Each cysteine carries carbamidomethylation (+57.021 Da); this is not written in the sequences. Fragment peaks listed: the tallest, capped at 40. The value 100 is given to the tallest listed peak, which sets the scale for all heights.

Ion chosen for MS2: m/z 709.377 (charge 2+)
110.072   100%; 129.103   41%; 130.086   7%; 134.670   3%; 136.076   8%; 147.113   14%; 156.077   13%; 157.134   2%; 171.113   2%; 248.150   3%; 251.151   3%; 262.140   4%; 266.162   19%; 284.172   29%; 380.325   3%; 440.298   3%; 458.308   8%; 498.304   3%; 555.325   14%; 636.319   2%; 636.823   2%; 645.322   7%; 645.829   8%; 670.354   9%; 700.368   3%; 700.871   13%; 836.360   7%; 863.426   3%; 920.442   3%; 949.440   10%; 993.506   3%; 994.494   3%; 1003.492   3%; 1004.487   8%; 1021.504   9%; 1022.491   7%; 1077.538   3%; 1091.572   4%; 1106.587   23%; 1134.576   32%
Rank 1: VALRN[+0.9840]DSYTLHK (prob. 0.99)
Calculated monoisotopic mass: 1416.7361 Da
Intensity explained: 79%
Bond coverage: 8 of 11
Protein match: 26S proteasome regulatory subunit 8 (PSMC5, P62195)
Protein positions: 114-125
Protein's organism: Homo sapiens
Residues whose order the peaks leave open: V1-A2, L3-R4, S7-Y8
Peak annotations:
ion	m/z
y1	147.113
y2	284.172
y4	498.304
y7	863.426
b2	171.113
b4	440.298
b5	555.325
b6	670.354
b8	920.442
b9	1021.504
b10	1134.576
b11^2+	636.319
y1-H2O	129.103
y1-NH3	130.086
y2-H2O	266.162
b9-H2O	1003.492
a9	993.506
a10	1106.587
precursor-H2O^2+	700.368
precursor-NH3^2+	700.871
internal LH	251.151
imm(H)	110.072
imm(Y)	136.076
b11^2+ isotope	636.823

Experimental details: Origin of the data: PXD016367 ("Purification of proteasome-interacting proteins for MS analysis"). The specimen is from Homo sapiens. Formaldehyde cross-linking, lysis with bortezomib, anti-FLAG agarose pull-down, 3xFLAG peptide elution, decrosslinking in LDS buffer, short SDS-PAGE, in-gel trypsin digestion, LC-MS/MS on Q Exactive. The sample: strain: HCT116; material: cells; genotype: PSMD6-EGFP-3xFLAG knock-in (homozygous); treatment: formaldehyde cross-linking 0.2%; extract: anti-FLAG pull-down, FLAG peptide elution. Digestion: trypsin. Peptides were fragmented with HCD and the spectra were recorded on Q Exactive.